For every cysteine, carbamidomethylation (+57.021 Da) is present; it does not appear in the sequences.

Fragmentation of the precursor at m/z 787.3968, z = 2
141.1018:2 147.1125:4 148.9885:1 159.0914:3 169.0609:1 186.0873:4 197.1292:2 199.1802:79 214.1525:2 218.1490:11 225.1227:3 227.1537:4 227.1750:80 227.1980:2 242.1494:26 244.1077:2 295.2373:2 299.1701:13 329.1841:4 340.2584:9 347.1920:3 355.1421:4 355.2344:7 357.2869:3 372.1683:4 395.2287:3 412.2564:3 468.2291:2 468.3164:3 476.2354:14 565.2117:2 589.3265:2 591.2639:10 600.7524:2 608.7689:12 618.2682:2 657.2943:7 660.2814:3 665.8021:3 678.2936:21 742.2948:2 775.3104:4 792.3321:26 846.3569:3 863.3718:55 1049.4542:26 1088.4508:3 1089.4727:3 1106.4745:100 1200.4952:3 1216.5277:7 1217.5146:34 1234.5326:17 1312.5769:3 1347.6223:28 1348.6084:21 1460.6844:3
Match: IILQGWANSDEEAK
P(correct): 99%
Molecular formula: C69H108N18O24
Theoretical neutral mass: 1572.7784 Da
Backbone bonds with an ion: 13 of 13
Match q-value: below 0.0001
Residues whose order the peaks leave open: none
Assigned peaks: 147.1125 is y1; 159.0914 is immonium W; 186.0873 is internal-QG; 199.1802 is a2; 214.1525 is internal-LQ-CO; 218.1490 is y2; 227.1750 is b2; 242.1494 is internal-LQ; 244.1077 is internal-GW; 299.1701 is internal-LQG; 329.1841 is y3-H2O; 340.2584 is b3; 347.1920 is y3; 355.2344 is internal-ILQ; 372.1683 is internal-QGW; 412.2564 is internal-ILQG; 468.3164 is b4; 476.2354 is y4; 591.2639 is y5; 608.7689 is y11-H2O^2; 660.2814 is y6-H2O; 665.8021 is y12-NH3^2; 678.2936 is y6; 775.3104 is y7-NH3; 792.3321 is y7; 863.3718 is y8; 1049.4542 is y9; 1088.4508 is y10-H2O; 1106.4745 is y10; 1216.5277 is y11-H2O; 1217.5146 is y11-NH3; 1234.5326 is y11; 1347.6223 is y12; 1460.6844 is y13

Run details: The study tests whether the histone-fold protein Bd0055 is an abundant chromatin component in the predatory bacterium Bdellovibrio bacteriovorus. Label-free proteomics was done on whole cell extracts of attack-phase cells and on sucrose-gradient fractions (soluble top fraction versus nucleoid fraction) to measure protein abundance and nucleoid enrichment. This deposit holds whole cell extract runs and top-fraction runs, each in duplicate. Sample details: organism: Bdellovibrio bacteriovorus; material: cells; extract: whole cell extract; method: Q Exactive, HCD, 120 min gradient. Proteins were digested with trypsin. Fragment ions were generated by HCD.